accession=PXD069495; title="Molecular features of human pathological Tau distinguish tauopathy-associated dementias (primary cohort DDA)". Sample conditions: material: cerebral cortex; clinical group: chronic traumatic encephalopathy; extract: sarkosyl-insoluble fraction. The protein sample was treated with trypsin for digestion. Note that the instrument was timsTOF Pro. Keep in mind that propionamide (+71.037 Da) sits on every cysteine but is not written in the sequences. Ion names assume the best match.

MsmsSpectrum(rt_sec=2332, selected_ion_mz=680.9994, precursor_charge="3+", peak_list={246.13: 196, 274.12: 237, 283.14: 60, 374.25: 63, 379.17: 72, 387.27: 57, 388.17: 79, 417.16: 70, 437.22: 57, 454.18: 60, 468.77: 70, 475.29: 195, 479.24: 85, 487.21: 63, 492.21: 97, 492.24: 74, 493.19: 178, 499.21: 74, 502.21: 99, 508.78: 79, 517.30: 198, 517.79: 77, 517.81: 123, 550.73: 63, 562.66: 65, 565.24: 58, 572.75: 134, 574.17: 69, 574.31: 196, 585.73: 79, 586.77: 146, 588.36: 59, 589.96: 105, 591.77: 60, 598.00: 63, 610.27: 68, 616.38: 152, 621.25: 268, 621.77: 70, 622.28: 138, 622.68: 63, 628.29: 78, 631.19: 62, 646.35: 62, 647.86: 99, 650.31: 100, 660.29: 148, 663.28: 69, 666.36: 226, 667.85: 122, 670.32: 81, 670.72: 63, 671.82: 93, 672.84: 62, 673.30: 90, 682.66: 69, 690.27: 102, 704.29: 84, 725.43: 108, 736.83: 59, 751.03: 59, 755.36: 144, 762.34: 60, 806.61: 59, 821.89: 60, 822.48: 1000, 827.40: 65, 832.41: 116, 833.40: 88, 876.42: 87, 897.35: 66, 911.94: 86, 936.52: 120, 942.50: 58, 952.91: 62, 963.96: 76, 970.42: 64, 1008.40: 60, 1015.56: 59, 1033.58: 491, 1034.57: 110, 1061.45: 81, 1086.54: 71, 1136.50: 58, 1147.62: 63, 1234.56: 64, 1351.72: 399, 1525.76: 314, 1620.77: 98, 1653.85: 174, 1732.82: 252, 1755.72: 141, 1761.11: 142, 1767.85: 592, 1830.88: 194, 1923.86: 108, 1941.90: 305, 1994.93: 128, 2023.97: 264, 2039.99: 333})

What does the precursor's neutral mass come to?
2039.976 Da, the result of (m/z minus 1.00728) times 3.

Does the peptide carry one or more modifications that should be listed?
No reportable modification.

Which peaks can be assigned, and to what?
a2 (246.13), b2 (274.12), y3 (374.25), b3 (388.17), int CNQ (417.16), y8++ (468.77), y4 (475.29), b4-NH3 (499.21), y9-NH3++ (508.78), y9++ (517.30), y10++ (574.31), y15+++ (589.96), y12-NH3++ (667.85), b5 (690.27), y6 (725.43), y7 (822.48), y14++ (827.40), y8 (936.52), b8 (1008.40), y9-H2O (1015.56), y9 (1033.58), y10 (1147.62), y12 (1351.72), y13 (1525.76), y14 (1653.85), y15 (1767.85), y16-H2O (1923.86), y16 (1941.90)

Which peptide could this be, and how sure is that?
1. VCNQCGFNPNPHLTQVK: very strong, 99%